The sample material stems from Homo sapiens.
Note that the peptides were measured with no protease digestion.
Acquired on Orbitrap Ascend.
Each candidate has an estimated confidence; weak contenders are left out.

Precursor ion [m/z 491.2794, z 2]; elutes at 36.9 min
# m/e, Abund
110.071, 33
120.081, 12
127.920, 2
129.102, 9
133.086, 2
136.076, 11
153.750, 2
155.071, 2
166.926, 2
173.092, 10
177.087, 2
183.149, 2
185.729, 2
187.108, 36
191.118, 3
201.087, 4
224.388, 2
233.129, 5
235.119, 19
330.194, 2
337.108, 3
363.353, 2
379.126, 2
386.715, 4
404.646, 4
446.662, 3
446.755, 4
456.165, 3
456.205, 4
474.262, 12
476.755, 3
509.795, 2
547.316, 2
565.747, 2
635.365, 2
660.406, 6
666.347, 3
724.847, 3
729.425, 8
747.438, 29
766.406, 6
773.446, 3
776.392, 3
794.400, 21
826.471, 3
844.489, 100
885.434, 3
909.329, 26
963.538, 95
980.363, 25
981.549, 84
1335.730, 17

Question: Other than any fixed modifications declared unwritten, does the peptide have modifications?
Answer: The answer is no.

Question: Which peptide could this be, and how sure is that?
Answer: HPSIRTLSA (almost certain)

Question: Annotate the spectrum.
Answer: 844.489 = y8, 981.549 = prec, 110.071 = H immonium, 747.438 = y7, 235.119 = b2, 729.425 = y7-H2O, 660.406 = y6, 446.755 = b8++, 826.471 = y8-H2O, 177.087 = y2, 547.316 = y5

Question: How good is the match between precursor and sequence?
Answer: That is an error of +4.0 ppm, since the calculated m/z is 491.2774.